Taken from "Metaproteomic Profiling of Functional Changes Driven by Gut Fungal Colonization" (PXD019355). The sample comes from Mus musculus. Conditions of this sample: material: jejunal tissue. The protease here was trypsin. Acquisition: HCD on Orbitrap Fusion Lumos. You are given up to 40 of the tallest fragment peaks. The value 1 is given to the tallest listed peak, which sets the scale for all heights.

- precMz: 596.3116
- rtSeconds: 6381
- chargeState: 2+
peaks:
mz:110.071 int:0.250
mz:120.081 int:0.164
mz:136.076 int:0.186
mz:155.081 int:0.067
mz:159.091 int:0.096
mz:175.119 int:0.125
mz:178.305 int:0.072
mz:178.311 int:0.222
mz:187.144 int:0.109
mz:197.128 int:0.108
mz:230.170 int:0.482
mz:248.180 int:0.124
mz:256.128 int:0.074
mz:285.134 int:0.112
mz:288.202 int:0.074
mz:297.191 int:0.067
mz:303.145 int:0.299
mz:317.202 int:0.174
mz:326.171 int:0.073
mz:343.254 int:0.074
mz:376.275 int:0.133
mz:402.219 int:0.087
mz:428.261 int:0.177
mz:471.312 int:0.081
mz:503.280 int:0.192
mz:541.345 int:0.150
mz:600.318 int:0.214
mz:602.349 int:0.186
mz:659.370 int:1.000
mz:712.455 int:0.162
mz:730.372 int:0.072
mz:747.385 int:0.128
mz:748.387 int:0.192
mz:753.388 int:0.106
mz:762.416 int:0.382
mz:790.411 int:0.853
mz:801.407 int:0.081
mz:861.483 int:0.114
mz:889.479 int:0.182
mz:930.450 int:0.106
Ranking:
1. [+229.1629]-SWVGMVHF (99%)
Formula: C54[13C]4H83N12[15N]O12S
Calculated mass: 1190.6109 Da
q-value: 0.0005
Neutral mass: 1190.609 Da
Peak annotations:
110.071,immonium H
120.081,immonium F
159.091,immonium W
230.170,tag ion
285.134,y2-18
303.145,y2
317.202,b1
503.280,b2
602.349,b3
659.370,b4
762.416,a5
790.411,b5
861.483,a6
889.479,b6